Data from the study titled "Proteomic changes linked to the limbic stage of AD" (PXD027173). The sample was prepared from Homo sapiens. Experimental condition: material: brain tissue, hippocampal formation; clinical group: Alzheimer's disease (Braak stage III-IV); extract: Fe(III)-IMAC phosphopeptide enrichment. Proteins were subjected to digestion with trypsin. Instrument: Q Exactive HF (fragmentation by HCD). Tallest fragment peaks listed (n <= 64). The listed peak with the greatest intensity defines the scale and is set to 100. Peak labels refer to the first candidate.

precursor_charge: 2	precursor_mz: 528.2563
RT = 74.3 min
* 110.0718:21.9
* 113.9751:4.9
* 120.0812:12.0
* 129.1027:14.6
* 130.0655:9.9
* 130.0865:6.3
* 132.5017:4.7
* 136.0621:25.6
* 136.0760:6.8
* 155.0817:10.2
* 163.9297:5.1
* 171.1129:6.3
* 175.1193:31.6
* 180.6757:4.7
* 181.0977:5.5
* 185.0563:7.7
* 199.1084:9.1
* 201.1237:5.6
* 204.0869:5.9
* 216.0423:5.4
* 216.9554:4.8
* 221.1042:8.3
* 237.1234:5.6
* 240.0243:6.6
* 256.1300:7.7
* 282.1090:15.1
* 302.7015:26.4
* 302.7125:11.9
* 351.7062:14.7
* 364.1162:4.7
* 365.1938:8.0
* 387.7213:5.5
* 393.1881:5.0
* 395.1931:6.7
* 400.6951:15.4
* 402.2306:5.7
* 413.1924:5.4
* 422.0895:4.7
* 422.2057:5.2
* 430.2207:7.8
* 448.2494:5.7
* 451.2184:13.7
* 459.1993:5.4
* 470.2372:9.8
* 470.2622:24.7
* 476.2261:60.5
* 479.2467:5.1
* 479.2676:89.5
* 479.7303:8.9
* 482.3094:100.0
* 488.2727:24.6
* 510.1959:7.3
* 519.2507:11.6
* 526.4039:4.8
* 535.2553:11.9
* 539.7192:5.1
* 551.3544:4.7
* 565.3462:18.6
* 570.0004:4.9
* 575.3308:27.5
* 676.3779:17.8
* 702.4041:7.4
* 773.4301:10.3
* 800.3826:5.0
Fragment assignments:
m/z 482.3094: y4
m/z 479.2676: prec-H3PO4²⁺
m/z 476.2261: b5-H3PO4
m/z 175.1193: y1
m/z 110.0718: imm(H)
m/z 565.3462: y5-H3PO4
m/z 400.6951: y6²⁺
m/z 351.7062: y6-H3PO4²⁺
m/z 451.2184: y7²⁺
m/z 519.2507: prec-H2O²⁺
m/z 155.0817: b2
m/z 479.7303: y8²⁺
m/z 365.1938: a4
m/z 256.1300: b3
m/z 702.4041: y6-H3PO4
m/z 402.2306: y7-H3PO4²⁺
m/z 393.1881: b4
m/z 800.3826: y6
Best candidate: PGTHT(ph)PPIR
Posterior probability: 0.99
Molecular formula: C43H71N14O15P
Theoretical neutral mass: 1054.4961 Da
Mass error: +1.8 ppm
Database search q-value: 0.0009
Protein: Phosphatase and actin regulator 1 (PHACTR1, Q9C0D0)
Protein positions: 100-108
Organism: Homo sapiens
Measured neutral mass: 1054.498 Da
Termini: one end was not made by the enzyme